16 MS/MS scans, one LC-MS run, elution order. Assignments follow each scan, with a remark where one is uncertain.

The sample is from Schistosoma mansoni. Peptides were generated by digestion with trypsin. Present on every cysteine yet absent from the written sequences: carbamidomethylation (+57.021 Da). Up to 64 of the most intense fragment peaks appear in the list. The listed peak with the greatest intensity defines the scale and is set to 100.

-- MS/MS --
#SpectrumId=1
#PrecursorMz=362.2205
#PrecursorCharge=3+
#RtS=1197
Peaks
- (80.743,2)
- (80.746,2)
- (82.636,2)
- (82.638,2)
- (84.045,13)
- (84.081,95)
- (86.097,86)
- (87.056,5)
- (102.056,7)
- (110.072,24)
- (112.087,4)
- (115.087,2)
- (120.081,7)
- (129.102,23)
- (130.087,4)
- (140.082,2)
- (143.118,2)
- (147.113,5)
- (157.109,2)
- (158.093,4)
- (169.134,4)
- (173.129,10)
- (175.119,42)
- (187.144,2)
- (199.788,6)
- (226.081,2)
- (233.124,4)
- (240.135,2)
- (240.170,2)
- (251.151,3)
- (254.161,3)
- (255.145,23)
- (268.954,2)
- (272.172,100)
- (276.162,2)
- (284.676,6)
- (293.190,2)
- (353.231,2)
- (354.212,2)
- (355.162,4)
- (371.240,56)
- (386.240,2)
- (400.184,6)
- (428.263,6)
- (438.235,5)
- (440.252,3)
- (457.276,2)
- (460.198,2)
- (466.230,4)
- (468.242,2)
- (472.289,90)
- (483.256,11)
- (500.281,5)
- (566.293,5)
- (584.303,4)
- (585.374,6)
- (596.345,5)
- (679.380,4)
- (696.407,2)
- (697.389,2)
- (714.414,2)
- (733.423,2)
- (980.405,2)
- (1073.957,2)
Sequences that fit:
1. KKENLTVPR (confidence 99%)
Modified residues: none; Molecular formula: C47H85N15O14; Calculated monoisotopic mass: 1083.6400 Da; Precursor error: -0.3 ppm; Cleavages seen: 7 of 8; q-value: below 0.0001; Residues the ladder does not order: none
What each peak is: 272.172 -> y(2); 84.081 -> immonium K-NH3; 472.289 -> y(4); 86.097 -> immonium L/I; 371.240 -> y(3); 175.119 -> y(1); 129.102 -> b(2) 2+; 255.145 -> y(2)-NH3; 84.045 -> immonium E-H2O; 483.256 -> b(4)-NH3; 102.056 -> immonium E; 585.374 -> y(5); 284.676 -> y(5)-NH3 2+; 87.056 -> immonium N; 500.281 -> b(4); 596.345 -> b(5)-NH3; 112.087 -> immonium R-NH3; 158.093 -> y(1)-NH3; 254.161 -> y(2)-H2O; 697.389 -> b(6)-NH3; 354.212 -> y(3)-NH3; 293.190 -> y(5) 2+; 714.414 -> b(6); 157.109 -> y(1)-H2O; 240.170 -> b(2)-NH3; 696.407 -> b(6)-H2O; 386.240 -> b(3); 353.231 -> y(3)-H2O

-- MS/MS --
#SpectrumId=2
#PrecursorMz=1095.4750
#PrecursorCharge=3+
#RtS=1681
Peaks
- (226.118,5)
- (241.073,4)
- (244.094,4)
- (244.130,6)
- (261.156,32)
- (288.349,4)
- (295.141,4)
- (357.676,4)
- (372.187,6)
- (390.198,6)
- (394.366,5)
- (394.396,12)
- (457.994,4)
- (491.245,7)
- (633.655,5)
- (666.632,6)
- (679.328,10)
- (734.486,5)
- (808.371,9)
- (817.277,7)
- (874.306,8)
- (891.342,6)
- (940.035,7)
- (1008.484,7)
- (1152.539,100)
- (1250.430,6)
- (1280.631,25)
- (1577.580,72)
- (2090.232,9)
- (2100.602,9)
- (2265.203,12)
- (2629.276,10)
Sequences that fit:
1. TPNSEDDDSKGEEDEDQLKGSTVESTTENK (confidence 90%)
Modified residues: none; Molecular formula: C129H206N36O64; Calculated monoisotopic mass: 3283.3972 Da; Precursor error: +1.8 ppm; Cleavages seen: 9 of 29; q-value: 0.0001; Residues the ladder does not order: T1-D8, S9-L18, G20-S21, T22-V23, S25-T26, N29-K30
What each peak is: 1152.539 -> y(11); 261.156 -> y(2); 1280.631 -> y(12); 679.328 -> y(6); 808.371 -> y(7); 874.306 -> b(8); 491.245 -> y(4); 1008.484 -> y(9); 372.187 -> y(3)-H2O; 390.198 -> y(3); 244.130 -> y(2)-NH3; 244.094 -> int(DQ); 295.141 -> b(3)-H2O

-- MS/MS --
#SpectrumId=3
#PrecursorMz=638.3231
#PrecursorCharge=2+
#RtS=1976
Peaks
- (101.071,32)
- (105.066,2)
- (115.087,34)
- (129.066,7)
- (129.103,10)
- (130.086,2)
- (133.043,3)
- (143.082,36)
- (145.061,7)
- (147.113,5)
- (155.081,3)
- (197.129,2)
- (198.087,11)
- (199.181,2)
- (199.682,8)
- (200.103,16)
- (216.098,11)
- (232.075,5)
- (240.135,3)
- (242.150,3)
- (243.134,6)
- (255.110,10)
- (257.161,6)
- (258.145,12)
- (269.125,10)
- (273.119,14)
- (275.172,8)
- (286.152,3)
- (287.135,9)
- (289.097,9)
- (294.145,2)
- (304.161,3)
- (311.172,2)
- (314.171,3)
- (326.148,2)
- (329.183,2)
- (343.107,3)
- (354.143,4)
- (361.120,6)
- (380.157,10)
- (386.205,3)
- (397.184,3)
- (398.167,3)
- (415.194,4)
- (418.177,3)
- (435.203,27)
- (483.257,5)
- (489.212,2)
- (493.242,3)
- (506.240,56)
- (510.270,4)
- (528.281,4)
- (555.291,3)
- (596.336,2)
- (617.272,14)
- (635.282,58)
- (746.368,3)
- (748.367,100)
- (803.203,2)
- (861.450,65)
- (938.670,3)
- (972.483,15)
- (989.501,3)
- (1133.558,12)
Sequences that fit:
1. AAGSQLLEACQK (confidence 99%)
Modified residues: only the fixed ones; Molecular formula: C52H90N16O19S; Calculated monoisotopic mass: 1274.6289 Da; Precursor error: +2.2 ppm; Cleavages seen: 10 of 11; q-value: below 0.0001; Protein: Macro domain-containing protein (G4V946); Residues the ladder does not order: none
What each peak is: 748.367 -> y(6); 861.450 -> y(7); 635.282 -> y(5); 506.240 -> y(4); 143.082 -> b(2); 115.087 -> a(2); 101.071 -> immonium Q; 435.203 -> y(3); 200.103 -> b(3); 972.483 -> y(8)-NH3; 273.119 -> int(GSQ); 617.272 -> y(5)-H2O; 258.145 -> y(2)-NH3; 1133.558 -> y(10); 198.087 -> int(SQ-H2O); 216.098 -> int(SQ); 255.110 -> int(GSQ-H2O); 129.103 -> y(1)-H2O; 269.125 -> b(4)-H2O; 289.097 -> int(CQ); 287.135 -> b(4); 275.172 -> y(2); 129.066 -> int(AG); 145.061 -> int(GS); 257.161 -> y(2)-H2O; 361.120 -> int(EAC); 243.134 -> int(LE); 147.113 -> y(1); 232.075 -> int(AC); 510.270 -> b(6)-H2O; 528.281 -> b(6); 415.194 -> b(5); 133.043 -> immonium C(cam); 397.184 -> b(5)-H2O; 314.171 -> int(LEA); 386.205 -> int(GSQL); 398.167 -> b(5)-NH3; 418.177 -> y(3)-NH3; 343.107 -> int(EAC-H2O); 989.501 -> y(8); 242.150 -> int(QL); 311.172 -> int(SQL-H2O); 130.086 -> y(1)-NH3; 489.212 -> y(4)-NH3; 329.183 -> int(SQL)

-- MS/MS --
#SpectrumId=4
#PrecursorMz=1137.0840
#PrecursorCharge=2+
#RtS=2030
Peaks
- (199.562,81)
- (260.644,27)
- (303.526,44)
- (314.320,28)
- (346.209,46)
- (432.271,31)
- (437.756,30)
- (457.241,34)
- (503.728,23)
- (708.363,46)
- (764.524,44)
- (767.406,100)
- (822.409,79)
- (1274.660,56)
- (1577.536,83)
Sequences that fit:
1. KLESTHAETVNQLNSFQAQK (confidence 60%)
What each peak is: 767.406 -> b(7); 822.409 -> y(7); 346.209 -> y(3); 708.363 -> y(6); 457.241 -> y(4)-NH3

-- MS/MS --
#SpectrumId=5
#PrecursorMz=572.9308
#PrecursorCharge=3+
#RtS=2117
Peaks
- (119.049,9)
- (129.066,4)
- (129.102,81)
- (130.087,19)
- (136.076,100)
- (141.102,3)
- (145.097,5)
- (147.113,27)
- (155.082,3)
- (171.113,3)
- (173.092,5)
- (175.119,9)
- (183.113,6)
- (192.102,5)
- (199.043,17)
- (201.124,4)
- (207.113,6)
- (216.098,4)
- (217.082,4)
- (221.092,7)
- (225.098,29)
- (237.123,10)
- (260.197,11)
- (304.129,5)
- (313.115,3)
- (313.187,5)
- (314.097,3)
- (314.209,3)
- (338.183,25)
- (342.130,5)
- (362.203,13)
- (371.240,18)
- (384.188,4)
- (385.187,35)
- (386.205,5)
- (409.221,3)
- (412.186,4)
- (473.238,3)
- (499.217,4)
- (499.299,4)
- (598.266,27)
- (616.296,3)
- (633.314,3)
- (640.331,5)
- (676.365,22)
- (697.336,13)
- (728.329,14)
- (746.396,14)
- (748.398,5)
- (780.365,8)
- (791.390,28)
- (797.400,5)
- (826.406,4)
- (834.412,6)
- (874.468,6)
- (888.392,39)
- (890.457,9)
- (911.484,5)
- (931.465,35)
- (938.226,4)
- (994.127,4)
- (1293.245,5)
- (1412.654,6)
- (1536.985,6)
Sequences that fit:
1. GYTAAIDHPSCAYYK (confidence 90%)
Modified residues: only the fixed ones; Molecular formula: C77H109N19O24S; Calculated monoisotopic mass: 1715.7614 Da; Precursor error: +5.4 ppm; Cleavages seen: 4 of 14; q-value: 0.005; Protein: Sulfotransfer_1 domain-containing protein (A0A5K4FC95); Residues the ladder does not order: G1-Y2, T3-H8, P9-A12
What each peak is: 136.076 -> immonium Y; 129.102 -> y(1)-H2O; 888.392 -> y(7); 147.113 -> y(1); 130.087 -> y(1)-NH3; 237.123 -> y(3) 2+; 221.092 -> b(2); 304.129 -> b(3)-H2O; 473.238 -> y(3)

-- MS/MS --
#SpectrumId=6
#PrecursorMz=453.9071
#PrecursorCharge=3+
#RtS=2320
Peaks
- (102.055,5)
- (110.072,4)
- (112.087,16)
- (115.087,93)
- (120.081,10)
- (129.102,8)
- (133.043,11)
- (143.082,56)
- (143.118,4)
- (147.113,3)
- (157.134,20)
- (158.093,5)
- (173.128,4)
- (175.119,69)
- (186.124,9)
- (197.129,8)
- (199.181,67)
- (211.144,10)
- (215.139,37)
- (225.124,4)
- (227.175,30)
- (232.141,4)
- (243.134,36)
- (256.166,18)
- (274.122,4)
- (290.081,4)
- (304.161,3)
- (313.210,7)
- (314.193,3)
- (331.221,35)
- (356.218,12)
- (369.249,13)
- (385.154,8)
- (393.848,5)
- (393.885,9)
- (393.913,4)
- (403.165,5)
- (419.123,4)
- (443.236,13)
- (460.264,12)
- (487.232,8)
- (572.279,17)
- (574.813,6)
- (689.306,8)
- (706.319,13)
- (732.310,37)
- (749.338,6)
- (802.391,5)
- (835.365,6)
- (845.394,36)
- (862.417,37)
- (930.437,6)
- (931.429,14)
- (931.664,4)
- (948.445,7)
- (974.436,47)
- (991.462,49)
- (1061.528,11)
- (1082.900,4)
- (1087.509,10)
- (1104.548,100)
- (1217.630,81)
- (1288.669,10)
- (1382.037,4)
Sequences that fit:
1. AALLELCEERR (confidence 99%)
Modified residues: only the fixed ones; Molecular formula: C56H98N18O19S; Calculated monoisotopic mass: 1358.6976 Da; Precursor error: +1.3 ppm; Cleavages seen: 9 of 10; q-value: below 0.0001; Protein: Spectrin alpha chain (A0A5K4F8H0); Residues the ladder does not order: C7-E8
What each peak is: 1104.548 -> y(8); 115.087 -> a(2); 1217.630 -> y(9); 175.119 -> y(1); 199.181 -> int(LL-CO); 143.082 -> b(2); 991.462 -> y(7); 974.436 -> y(7)-NH3; 862.417 -> y(6); 215.139 -> int(LE-CO); 732.310 -> y(5)-NH3; 243.134 -> int(LE); 845.394 -> y(6)-NH3; 331.221 -> y(2); 227.175 -> int(LL); 256.166 -> b(3); 572.279 -> y(4)-NH3; 112.087 -> immonium R-NH3; 443.236 -> y(3)-NH3; 369.249 -> b(4); 460.264 -> y(3); 356.218 -> int(LLE); 133.043 -> immonium C(cam); 1288.669 -> y(10); 385.154 -> int(ELC-H2O); 487.232 -> y(7)-H2O 2+; 313.210 -> y(2)-H2O; 749.338 -> y(5); 102.055 -> immonium E; 158.093 -> y(1)-NH3; 403.165 -> int(ELC); 274.122 -> int(LC); 419.123 -> int(CEE); 290.081 -> int(CE); 225.124 -> int(LE-H2O); 314.193 -> y(2)-NH3

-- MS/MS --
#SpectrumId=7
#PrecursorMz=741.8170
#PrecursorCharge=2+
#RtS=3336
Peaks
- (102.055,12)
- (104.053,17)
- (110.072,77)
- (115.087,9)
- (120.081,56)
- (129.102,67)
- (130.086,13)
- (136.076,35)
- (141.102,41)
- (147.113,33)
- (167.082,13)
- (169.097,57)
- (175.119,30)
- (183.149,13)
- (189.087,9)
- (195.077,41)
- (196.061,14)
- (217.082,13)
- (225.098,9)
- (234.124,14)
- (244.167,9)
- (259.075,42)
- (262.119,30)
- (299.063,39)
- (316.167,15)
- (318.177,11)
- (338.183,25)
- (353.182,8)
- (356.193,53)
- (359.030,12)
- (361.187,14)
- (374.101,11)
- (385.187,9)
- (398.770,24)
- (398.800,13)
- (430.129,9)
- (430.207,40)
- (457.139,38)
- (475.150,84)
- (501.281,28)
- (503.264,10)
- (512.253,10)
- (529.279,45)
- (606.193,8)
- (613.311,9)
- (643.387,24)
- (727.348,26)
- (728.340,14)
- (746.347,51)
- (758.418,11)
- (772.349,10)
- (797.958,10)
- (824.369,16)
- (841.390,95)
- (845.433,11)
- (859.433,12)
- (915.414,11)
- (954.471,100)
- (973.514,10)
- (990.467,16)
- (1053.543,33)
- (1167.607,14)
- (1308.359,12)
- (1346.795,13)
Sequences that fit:
1. EM(+15.99)DTMINEFHSI (confidence 90%)
Modified residues: oxidation on M2; Molecular formula: C62H95N15O23S2; Calculated monoisotopic mass: 1481.6167 Da; Precursor error: +1.9 ppm; Cleavages seen: 5 of 11; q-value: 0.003; Protein: Tropomyosin-1 (A0A5K4FBW8); Residues the ladder does not order: E1-T4, N7-E8, H10-I12
What each peak is: 475.150 -> b(4)-H2O; 110.072 -> immonium H; 120.081 -> immonium F; 356.193 -> y(3); 746.347 -> y(6); 259.075 -> b(2)-H2O; 338.183 -> y(3)-H2O; 104.053 -> immonium M; 990.467 -> y(8); 728.340 -> y(6)-H2O; 102.055 -> a(1); 859.433 -> y(7); 374.101 -> b(3)-H2O; 503.264 -> y(4); 606.193 -> b(5)-H2O

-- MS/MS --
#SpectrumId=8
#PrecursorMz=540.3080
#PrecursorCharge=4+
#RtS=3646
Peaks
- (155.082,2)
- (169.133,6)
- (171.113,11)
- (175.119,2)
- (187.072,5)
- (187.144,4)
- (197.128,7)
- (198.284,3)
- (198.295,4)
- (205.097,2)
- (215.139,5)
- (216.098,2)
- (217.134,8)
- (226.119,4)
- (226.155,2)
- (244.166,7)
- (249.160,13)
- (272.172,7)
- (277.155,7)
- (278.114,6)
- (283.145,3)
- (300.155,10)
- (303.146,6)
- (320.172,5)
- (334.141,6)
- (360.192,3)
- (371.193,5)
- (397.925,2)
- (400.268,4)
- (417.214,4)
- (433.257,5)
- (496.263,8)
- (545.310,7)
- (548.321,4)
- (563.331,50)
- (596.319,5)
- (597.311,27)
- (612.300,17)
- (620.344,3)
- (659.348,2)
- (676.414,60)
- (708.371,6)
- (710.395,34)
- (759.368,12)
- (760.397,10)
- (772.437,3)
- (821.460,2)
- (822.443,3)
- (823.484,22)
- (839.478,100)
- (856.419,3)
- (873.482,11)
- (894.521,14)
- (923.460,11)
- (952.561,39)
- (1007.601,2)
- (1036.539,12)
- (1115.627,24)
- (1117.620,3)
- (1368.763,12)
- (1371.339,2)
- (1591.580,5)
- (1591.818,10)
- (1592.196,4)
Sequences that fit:
1. GLITNKYGPVYLYLYRPK (confidence 99%)
Modified residues: none; Molecular formula: C105H160N24O25; Calculated monoisotopic mass: 2157.1986 Da; Precursor error: +2.0 ppm; Cleavages seen: 9 of 17; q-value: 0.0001; Protein: DUF3800 domain-containing protein (G4LX23); Residues the ladder does not order: G1-L2, I3-Y7, G8-V10, P17-K18
What each peak is: 839.478 -> y(6); 676.414 -> y(5); 563.331 -> y(4); 952.561 -> y(7); 1115.627 -> y(8); 249.160 -> int(YL-CO); 1368.763 -> y(11); 171.113 -> b(2); 277.155 -> int(YL); 244.166 -> y(2); 197.128 -> int(PV); 169.133 -> int(PV-CO); 215.139 -> int(IT); 433.257 -> int(LYR); 596.319 -> int(YLYR); 320.172 -> int(YR); 400.268 -> y(3); 187.144 -> int(IT-CO); 417.214 -> int(YGPV); 360.192 -> int(PVY); 772.437 -> b(7)-H2O; 216.098 -> int(TN); 226.155 -> y(2)-H2O; 155.082 -> int(GP)
Looks chimeric with: GGYFGELALLTSHPR [z=3] - 175.119 -> y(1); 272.172 -> y(2); 278.114 -> b(3); 496.263 -> y(4); 597.311 -> y(5); 710.395 -> y(6); 823.484 -> y(7); 894.521 -> y(8); 1007.601 -> y(9)

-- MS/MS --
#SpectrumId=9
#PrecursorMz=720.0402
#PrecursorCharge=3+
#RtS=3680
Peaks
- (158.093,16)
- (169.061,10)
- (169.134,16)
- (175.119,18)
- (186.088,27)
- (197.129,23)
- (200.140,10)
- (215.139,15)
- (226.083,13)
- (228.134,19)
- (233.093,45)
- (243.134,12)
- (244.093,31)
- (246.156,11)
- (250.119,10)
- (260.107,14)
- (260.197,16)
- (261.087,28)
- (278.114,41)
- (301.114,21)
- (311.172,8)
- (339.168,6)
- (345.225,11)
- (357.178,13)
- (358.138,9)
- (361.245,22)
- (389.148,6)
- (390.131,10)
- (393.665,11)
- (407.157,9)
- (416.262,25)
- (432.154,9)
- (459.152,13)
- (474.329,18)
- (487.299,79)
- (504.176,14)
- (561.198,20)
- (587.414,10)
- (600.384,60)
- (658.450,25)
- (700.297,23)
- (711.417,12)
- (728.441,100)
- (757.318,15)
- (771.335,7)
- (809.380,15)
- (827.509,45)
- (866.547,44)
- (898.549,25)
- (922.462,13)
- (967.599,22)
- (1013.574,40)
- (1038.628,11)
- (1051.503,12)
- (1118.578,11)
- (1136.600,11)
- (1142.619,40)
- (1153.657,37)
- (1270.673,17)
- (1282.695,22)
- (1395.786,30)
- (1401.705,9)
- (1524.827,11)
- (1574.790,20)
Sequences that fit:
1. YNENLELEDATHAAILTLK (confidence 99%)
Modified residues: none; Molecular formula: C95H152N24O33; Calculated monoisotopic mass: 2157.0954 Da; Precursor error: +1.6 ppm; Cleavages seen: 14 of 18; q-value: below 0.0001; Protein: Proteasome subunit alpha type (A0A3Q0KH81); Residues the ladder does not order: Y1-N2, N4-L5, H12-A13, L18-K19
What each peak is: 866.547 -> y(8); 278.114 -> b(2); 1153.657 -> y(11); 1395.786 -> y(13); 261.087 -> b(2)-NH3; 658.450 -> y(6); 1282.695 -> y(12); 967.599 -> y(9); 361.245 -> y(3); 474.329 -> y(4); 260.197 -> y(2); 260.107 -> b(2)-H2O; 504.176 -> b(4)-NH3; 357.178 -> int(ENL); 1038.628 -> y(10); 1524.827 -> y(14); 587.414 -> y(5); 390.131 -> b(3)-NH3; 250.119 -> a(2); 407.157 -> b(3); 358.138 -> int(NEN); 389.148 -> b(3)-H2O; 339.168 -> int(ENL-H2O)

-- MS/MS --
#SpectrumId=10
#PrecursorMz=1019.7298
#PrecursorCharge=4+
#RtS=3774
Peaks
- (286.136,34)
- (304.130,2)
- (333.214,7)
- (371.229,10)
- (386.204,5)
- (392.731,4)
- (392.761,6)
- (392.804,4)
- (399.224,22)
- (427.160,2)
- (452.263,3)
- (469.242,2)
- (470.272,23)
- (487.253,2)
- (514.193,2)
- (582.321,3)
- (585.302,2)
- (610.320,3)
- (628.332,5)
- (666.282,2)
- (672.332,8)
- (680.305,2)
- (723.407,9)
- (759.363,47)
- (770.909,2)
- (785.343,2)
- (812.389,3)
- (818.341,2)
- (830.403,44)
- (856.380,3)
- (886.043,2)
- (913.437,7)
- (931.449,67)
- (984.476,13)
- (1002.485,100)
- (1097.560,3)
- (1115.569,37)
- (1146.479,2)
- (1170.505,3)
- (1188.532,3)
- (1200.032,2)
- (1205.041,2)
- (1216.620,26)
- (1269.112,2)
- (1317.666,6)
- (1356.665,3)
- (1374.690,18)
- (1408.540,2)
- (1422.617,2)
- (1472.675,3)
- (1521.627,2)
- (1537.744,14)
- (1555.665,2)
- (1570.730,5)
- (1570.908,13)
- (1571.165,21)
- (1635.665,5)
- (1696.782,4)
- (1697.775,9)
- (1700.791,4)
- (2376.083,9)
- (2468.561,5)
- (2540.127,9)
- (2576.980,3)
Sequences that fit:
1. (+42.01)-VSGIQTIDTNHEDMIHDAQLDYYGTTLATASSDHSVK (confidence 99%)
Modified residues: acetylation on the N-terminus; Molecular formula: C173H267N47O65S; Calculated monoisotopic mass: 4074.8753 Da; Precursor error: +3.6 ppm; Cleavages seen: 18 of 36; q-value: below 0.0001; Protein: Protein SEC13 homolog (A0A5K4F2P8); Residues the ladder does not order: V1-G3, Q5-T6, I7-I15, H16-D21, S35-K37
What each peak is: 1002.485 -> y(10); 931.449 -> y(9); 759.363 -> y(7); 830.403 -> y(8); 1115.569 -> y(11); 286.136 -> b(3); 1216.620 -> y(12); 470.272 -> y(4); 399.224 -> b(4); 1374.690 -> y(14); 1537.744 -> y(15); 984.476 -> y(10)-H2O; 371.229 -> a(4); 723.407 -> b(7)-H2O; 2376.083 -> b(21); 672.332 -> y(6); 333.214 -> y(3); 913.437 -> y(9)-H2O; 1317.666 -> y(13); 386.204 -> int(SGIQ); 628.332 -> b(6); 1696.782 -> b(15); 452.263 -> y(4)-H2O; 610.320 -> b(6)-H2O; 1188.532 -> b(21) 2+; 812.389 -> y(8)-H2O; 1356.665 -> y(14)-H2O; 1097.560 -> y(11)-H2O; 427.160 -> int(SSDH); 585.302 -> y(5)

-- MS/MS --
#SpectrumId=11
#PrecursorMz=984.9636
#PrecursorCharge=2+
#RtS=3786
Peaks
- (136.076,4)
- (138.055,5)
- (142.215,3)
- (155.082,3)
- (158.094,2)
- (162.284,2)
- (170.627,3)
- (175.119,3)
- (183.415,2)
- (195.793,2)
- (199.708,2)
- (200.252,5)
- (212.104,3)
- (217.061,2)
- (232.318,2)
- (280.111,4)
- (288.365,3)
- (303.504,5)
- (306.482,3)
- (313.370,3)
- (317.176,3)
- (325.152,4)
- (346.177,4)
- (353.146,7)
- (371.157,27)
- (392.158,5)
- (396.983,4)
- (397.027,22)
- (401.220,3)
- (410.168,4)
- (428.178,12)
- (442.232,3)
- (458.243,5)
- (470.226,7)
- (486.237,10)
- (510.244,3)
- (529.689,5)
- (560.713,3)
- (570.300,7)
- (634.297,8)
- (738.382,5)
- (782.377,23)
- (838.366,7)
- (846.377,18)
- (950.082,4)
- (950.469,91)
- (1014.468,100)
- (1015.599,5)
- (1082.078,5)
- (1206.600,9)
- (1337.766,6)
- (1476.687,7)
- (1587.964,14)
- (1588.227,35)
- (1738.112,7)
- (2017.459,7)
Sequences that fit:
1. (-17.03)-QGFLGPGTDVPAPDM(+15.99)GTGPR (confidence 90%)
Modified residues: cyclisation to pyroglutamate on the N-terminus and oxidation on M15; Molecular formula: C85H129N23O29S; Calculated monoisotopic mass: 1967.9047 Da; Precursor error: +4.0 ppm; Cleavages seen: 5 of 19; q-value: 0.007; Protein: Glutamate dehydrogenase (G4LYZ1); Residues the ladder does not order: Q1-G5, P6-V10, P11-A12, P13-D14, M15-P19
What each peak is: 1014.468 -> y(10); 950.469 -> y(10)-CH4SO; 371.157 -> int(PGTD); 782.377 -> y(8)-CH4SO; 846.377 -> y(8); 486.237 -> b(5); 634.297 -> y(6); 570.300 -> y(6)-CH4SO; 838.366 -> b(9)-H2O; 470.226 -> int(PGTDV); 458.243 -> a(5); 175.119 -> y(1); 212.104 -> int(GPG); 158.094 -> y(1)-NH3

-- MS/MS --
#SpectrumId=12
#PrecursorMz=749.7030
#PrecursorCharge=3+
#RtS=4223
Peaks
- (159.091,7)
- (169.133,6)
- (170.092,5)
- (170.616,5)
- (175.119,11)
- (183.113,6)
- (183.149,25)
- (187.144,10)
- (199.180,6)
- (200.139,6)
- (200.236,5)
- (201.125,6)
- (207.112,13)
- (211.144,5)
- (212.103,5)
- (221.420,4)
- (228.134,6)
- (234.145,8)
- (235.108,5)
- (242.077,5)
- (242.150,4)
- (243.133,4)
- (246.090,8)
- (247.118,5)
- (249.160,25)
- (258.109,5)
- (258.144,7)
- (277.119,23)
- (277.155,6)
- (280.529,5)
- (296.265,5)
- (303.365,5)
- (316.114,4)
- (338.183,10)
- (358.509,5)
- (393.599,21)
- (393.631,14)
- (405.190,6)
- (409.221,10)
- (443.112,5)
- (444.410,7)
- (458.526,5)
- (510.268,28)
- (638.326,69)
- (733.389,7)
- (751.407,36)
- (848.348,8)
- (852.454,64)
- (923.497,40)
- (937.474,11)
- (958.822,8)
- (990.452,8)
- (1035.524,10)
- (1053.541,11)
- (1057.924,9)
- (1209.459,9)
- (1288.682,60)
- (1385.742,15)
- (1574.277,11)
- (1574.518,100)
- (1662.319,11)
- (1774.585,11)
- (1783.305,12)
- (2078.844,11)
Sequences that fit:
1. YLGEEGTAGGLFEATLQTAYR (confidence 90%)
Modified residues: none; Molecular formula: C100H151N25O34; Calculated monoisotopic mass: 2246.0855 Da; Precursor error: +0.7 ppm; Cleavages seen: 9 of 20; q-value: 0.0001; Residues the ladder does not order: Y1-L2, G3-E13
What each peak is: 638.326 -> y(5); 852.454 -> y(7); 923.497 -> y(8); 751.407 -> y(6); 510.268 -> y(4); 249.160 -> a(2); 175.119 -> y(1); 409.221 -> y(3); 338.183 -> y(2); 277.155 -> b(2); 228.134 -> int(GGL); 316.114 -> int(GEE)

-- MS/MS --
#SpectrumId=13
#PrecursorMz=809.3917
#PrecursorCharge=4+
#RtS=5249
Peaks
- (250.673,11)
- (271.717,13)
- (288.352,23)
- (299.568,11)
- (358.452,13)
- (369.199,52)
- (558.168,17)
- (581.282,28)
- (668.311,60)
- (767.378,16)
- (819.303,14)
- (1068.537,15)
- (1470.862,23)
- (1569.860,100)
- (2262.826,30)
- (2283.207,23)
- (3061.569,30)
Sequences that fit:
1. QAAYNAGIKDIEFWLGEMETSLVSPDHGR (confidence 60%)
What each peak is: 668.311 -> y(6); 369.199 -> y(3); 581.282 -> y(5); 767.378 -> y(7); 1068.537 -> y(10)

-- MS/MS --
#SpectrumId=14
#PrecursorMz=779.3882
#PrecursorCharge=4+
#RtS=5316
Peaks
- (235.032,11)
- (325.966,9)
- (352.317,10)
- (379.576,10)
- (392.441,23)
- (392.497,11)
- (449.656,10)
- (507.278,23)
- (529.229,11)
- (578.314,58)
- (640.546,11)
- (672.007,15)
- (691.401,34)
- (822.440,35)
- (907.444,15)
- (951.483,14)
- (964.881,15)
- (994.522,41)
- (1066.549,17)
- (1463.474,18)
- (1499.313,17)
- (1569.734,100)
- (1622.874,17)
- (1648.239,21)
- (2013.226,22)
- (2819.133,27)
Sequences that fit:
1. AADTEIQRKIFSYTMM(+15.99)FATAMIATTSAK (confidence 30%)
2. AADTEIQRKIFSYTM(+15.99)MFATAMIATTSAK (confidence 25%)
What each peak is, taking the likeliest candidate: 578.314 -> y(6); 994.522 -> y(10); 822.440 -> y(8); 691.401 -> y(7); 507.278 -> y(5)

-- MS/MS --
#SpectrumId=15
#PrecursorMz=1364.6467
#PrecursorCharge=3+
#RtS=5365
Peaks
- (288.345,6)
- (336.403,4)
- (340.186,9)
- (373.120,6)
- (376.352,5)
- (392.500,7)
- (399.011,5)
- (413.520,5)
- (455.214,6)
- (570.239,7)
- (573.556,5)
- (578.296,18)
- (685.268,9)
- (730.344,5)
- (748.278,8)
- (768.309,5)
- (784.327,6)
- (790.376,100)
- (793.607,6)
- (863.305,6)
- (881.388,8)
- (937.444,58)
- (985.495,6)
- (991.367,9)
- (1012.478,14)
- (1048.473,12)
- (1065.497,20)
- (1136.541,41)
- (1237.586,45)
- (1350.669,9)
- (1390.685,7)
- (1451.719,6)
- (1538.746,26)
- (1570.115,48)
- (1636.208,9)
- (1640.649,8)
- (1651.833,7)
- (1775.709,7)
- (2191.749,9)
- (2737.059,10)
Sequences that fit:
1. ICETEDDQPIEVPLEDDDTLLLSTLTAQFPDCTGLK (confidence 90%)
Modified residues: only the fixed ones; Molecular formula: C175H279N41O67S2; Calculated monoisotopic mass: 4090.9126 Da; Precursor error: +1.4 ppm; Cleavages seen: 13 of 35; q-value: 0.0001; Residues the ladder does not order: I1-D6, P9-L21, P30-D31, C32-K36
What each peak is: 790.376 -> y(7); 937.444 -> y(8); 1237.586 -> y(11); 1136.541 -> y(10); 1538.746 -> y(14); 1065.497 -> y(9); 578.296 -> y(5); 1048.473 -> y(9)-NH3; 991.367 -> b(8); 685.268 -> int(PLEDDD); 340.186 -> int(PIE); 1350.669 -> y(12); 748.278 -> b(6); 1651.833 -> y(15); 570.239 -> int(PLEDD); 455.214 -> int(PLED); 1451.719 -> y(13); 373.120 -> int(PDC); 863.305 -> b(7)

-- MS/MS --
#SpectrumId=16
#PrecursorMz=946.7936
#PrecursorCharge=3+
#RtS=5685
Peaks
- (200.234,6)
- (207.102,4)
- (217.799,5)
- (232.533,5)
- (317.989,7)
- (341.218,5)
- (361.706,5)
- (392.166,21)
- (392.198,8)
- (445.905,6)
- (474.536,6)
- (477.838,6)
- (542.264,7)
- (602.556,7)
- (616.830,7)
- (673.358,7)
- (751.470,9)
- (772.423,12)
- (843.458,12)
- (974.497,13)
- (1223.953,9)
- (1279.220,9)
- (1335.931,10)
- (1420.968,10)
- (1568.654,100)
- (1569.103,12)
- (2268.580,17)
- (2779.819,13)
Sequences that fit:
1. LINLDADM(+15.99)FSQMAVDALMAVEVSGGPK (confidence 30%)
2. LINLDADMFSQM(+15.99)AVDALMAVEVSGGPK (confidence 30%)
What each peak is, taking the likeliest candidate: 974.497 -> y(10); 843.458 -> y(9); 772.423 -> y(8); 673.358 -> y(7); 341.218 -> b(3)